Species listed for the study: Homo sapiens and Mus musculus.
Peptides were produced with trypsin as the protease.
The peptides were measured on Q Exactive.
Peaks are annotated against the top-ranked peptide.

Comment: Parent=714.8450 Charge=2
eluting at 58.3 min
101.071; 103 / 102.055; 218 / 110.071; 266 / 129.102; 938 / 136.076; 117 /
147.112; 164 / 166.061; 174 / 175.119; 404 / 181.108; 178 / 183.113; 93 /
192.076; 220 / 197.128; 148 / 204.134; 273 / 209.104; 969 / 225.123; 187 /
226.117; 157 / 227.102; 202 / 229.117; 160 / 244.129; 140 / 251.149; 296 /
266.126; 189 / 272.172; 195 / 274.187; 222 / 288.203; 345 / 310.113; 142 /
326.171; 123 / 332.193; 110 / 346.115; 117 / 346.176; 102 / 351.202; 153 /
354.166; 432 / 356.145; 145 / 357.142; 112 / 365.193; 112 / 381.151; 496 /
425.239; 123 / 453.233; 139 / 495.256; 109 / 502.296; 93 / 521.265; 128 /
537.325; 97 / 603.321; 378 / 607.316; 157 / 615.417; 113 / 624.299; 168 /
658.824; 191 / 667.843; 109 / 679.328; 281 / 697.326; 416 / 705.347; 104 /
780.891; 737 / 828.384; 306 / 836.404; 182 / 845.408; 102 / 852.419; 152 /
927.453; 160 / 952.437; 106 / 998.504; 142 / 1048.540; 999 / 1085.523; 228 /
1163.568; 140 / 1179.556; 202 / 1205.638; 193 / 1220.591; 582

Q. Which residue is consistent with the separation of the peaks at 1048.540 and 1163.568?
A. The match is aspartate (D): gap 115.028, residue mass 115.027.

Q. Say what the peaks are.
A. 175.119 = y(1), 852.419 = y(7), 1048.540 = y(9), 1163.568 = y(10), 1220.591 = y(11), 679.328 = y(12)(2+), 209.104 = b(2), 266.126 = b(3), 381.151 = b(4), 181.108 = a(2), 310.113 = int. HGD, 101.071 = immonium Q, 102.055 = immonium E, 110.071 = immonium H

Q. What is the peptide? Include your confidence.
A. AHGDPVSESFVQR
How sure: firm, 99%

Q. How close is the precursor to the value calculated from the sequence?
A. Since the calculated m/z is 714.8469, the error works out to -2.7 ppm.